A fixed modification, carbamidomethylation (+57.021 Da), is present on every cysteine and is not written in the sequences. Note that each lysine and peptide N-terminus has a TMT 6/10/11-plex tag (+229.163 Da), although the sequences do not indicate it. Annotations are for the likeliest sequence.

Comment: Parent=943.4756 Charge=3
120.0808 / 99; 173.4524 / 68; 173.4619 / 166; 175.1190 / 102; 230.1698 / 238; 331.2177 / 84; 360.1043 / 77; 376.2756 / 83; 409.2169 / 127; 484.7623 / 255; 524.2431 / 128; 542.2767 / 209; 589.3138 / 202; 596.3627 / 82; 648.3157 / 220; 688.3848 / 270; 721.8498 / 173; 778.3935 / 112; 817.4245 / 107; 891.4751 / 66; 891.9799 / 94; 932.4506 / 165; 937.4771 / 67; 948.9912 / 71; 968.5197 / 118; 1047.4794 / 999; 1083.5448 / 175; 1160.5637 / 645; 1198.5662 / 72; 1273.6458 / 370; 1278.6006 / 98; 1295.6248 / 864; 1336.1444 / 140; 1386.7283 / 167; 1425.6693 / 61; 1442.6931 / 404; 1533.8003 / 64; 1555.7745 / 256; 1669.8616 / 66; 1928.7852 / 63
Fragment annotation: y1 +R 175.1190 | y5 968.5197 | y5 2+ 484.7623 | y6 +D 1083.5448 | y6 2+ 542.2767 | y7 +D 1198.5662 | y8 +P 1295.6248 | y8 2+ 648.3157 | y9 +F 1442.6931 | y9 2+ 721.8498 | y10 +I 1555.7745 | y10 2+ 778.3935 | y12 2+ +LI 891.4751 | y13 2+ +D 948.9912 | b1 +T 331.2177 | b4 +SGN 589.3138 | b5 +V 688.3848 | b6 +E 817.4245 | b7 +D 932.4506 | b8 +D 1047.4794 | b9 +L 1160.5637 | b10 +I 1273.6458 | b11 +I 1386.7283 | b12 +F 1533.8003 | y8-NH3 1278.6006 | y9-NH3 1425.6693 | p-H2O 3+ 937.4771 | int(EDD) 360.1043 | Imm-F 120.0808 | intact tag 230.1698 | y12 2+ isotope 891.9799
Possible sequences: {"TSGNVEDDLIIFPDDCEFKR": "99%"}
PTMs: only the fixed ones | Elemental formula: C118[13C]8H196N28[15N]2O41S | Monoisotopic mass: 2827.4104 Da | Mass error: -1.9 ppm | Intensity explained: 88% | Bond coverage: 14 of 19 | Taxon: Homo sapiens | Neutral mass: 2827.405 Da

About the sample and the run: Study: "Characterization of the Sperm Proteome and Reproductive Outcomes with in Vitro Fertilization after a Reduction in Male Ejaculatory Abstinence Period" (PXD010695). The sample derives from Homo sapiens. The sample was digested using trypsin. The measurements used Orbitrap Fusion as the mass spectrometer and HCD for fragmentation.